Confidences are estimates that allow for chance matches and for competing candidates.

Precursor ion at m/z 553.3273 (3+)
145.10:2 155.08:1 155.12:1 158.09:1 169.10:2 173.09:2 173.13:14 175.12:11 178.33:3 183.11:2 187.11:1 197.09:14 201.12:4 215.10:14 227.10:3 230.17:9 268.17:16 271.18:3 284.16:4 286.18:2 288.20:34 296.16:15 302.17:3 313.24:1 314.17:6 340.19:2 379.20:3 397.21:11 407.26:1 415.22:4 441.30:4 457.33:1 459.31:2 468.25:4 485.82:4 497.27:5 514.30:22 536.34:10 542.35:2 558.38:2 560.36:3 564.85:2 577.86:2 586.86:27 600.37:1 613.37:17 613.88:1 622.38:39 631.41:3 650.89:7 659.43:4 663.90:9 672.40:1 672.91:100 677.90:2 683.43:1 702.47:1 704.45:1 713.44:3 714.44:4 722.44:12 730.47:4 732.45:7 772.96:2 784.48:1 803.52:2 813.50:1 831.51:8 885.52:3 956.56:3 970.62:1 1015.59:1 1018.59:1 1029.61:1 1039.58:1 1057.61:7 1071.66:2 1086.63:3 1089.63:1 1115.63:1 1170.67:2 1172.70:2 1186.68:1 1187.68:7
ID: [+42.0106]-ATVTATTK[+229.1629]VPEIR
ID confidence: very strong, 99%
Intensity explained: 80% | Residues the ladder does not order: P10-E11
Peak labels: {"y1 +R": 175.12, "y2 +I": 288.20, "y4 +PE": 514.30, "y5 +V": 613.37, "y6 +K[+229.1629]": 970.62, "y6^2+": 485.82, "y7^2+ +T": 536.34, "y8^2+ +T": 586.86, "y9^2+ +A": 622.38, "y10^2+ +T": 672.91, "y11^2+ +V": 722.44, "y12^2+ +T": 772.96, "b2 +[+42.0106]-AT": 215.10, "b3 +V": 314.17, "b4 +T": 415.22, "y1-NH3": 158.09, "y2-NH3": 271.18, "y4-NH3": 497.27, "y8-H2O^2+": 577.86, "y10-H2O^2+": 663.90, "y11-H2O^2+": 713.44, "b2-H2O": 197.09, "b3-H2O": 296.16, "b4-H2O": 397.21, "b5-H2O": 468.25, "a2": 187.11, "a3": 286.18, "int TA-CO": 145.10, "int TA-H2O": 155.08, "int TA": 173.09, "int TV-CO": 173.13, "int TV-H2O": 183.11, "int TV": 201.12, "int PE": 227.10, "int TVT-H2O": 284.16, "int TVT": 302.17, "int PEI": 340.19, "int TK[+229.1629]-H2O": 441.30, "int K[+229.1629]V": 457.33, "int TK[+229.1629]": 459.31, "int TTK[+229.1629]-H2O": 542.35, "int TK[+229.1629]V": 558.38, "int TTK[+229.1629]": 560.36, "int TTK[+229.1629]V": 659.43, "int K[+229.1629]VPE": 683.43, "tag ion": 230.17}

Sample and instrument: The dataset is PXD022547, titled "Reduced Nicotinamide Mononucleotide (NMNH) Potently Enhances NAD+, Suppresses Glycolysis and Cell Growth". The material is from Homo sapiens. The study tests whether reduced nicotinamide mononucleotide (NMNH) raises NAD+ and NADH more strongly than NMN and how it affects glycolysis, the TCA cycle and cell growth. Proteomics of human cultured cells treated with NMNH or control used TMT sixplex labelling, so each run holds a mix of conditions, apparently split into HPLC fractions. The sample: material: cultured cells. Digestion enzyme: trypsin. Instrument: Orbitrap Fusion Lumos (fragmentation by HCD).